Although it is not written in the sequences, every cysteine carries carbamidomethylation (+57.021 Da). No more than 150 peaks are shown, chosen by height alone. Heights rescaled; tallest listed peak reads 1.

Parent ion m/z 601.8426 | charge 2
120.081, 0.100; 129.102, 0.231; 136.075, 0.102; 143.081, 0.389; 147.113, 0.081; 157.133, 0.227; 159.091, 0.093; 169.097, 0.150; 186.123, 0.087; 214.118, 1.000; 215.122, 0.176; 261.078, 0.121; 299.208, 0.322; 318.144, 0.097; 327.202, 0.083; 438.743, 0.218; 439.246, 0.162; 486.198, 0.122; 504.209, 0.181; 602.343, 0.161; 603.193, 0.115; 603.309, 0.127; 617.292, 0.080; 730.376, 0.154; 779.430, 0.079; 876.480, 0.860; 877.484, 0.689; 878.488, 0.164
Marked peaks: 147.113 (y1 +K) | 779.430 (y7) | 876.480 (y8 +P) | 438.743 (y8(2+)) | 143.081 (b2 +AA) | 214.118 (b3 +A) | 327.202 (b4 +I) | 129.102 (y1-H2O) | 186.123 (a3) | 299.208 (a4) | 318.144 (internal PGY) | 504.209 (internal PGYAD) | 617.292 (internal PGYADL) | 136.075 (immonium Y) | 215.122 (b3 13C) | 439.246 (y8(2+) 13C) | 877.484 (y8 13C) | 878.488 (y8 13C2)
Assignment: AAAIPGYADLLK 90%
Modified residues: none | Chemical formula: C56H91N13O16 | Theoretical neutral mass: 1201.6707 Da | Share of listed intensity explained: 78% | Bonds covered: 5 of 11 | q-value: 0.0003 | Order not fixed by the main ion series: G6-L11

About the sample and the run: Conditions of this sample: material: biological traces on historical clothing; extract: SDS-PAGE single band, trypsin digest. The proteins were cleaved with trypsin. The spectra were recorded on Orbitrap Astral.